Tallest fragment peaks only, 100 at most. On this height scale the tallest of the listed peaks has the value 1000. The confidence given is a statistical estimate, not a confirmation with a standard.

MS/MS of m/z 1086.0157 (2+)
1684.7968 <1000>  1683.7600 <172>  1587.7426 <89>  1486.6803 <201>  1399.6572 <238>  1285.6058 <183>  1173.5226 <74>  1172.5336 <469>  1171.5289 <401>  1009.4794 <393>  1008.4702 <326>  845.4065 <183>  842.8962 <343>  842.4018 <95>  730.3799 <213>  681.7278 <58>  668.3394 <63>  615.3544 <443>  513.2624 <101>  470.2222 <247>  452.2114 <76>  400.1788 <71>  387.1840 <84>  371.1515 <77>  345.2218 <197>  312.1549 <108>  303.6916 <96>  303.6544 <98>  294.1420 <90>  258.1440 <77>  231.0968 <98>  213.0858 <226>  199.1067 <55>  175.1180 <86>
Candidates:
- ETVGTPTSNLYYDDGNVGIR (99%)
Modified residues: none
Monoisotopic mass: 2170.0178 Da
Precursor error: -0.5 ppm
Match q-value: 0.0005
From protein: Uncharacterized protein (WL73_27920, A0A119M6G8)
Neutral mass: 2170.017 Da
Order not fixed by the main ion series: E1-T2, V3-G4, P6-L10, G15-V17, G18-I19
Matched peaks: 175.1180 is y1 | 345.2218 is y3 | 615.3544 is y6 | 730.3799 is y7 | 845.4065 is y8 | 1008.4702 is y9 | 1171.5289 is y10 | 842.4018 is y15^2 | 231.0968 is b2 | 387.1840 is b4 | 213.0858 is b2-18 | 312.1549 is b3-18 | 470.2222 is b5-18 | 199.1067 is int(TP) | 258.1440 is int(TVG) | 400.1788 is int(PTSN) | 513.2624 is int(PTSNL) | 1009.4794 is y9 isotope | 1172.5336 is y10 isotope

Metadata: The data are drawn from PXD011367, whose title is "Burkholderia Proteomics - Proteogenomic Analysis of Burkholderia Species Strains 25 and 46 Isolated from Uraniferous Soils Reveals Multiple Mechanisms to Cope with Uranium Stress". Sample origin: Burkholderia sp. H5.7(2011). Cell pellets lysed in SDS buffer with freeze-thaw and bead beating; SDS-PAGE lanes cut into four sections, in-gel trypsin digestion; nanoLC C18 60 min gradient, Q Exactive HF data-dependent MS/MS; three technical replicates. The digest was prepared with trypsin.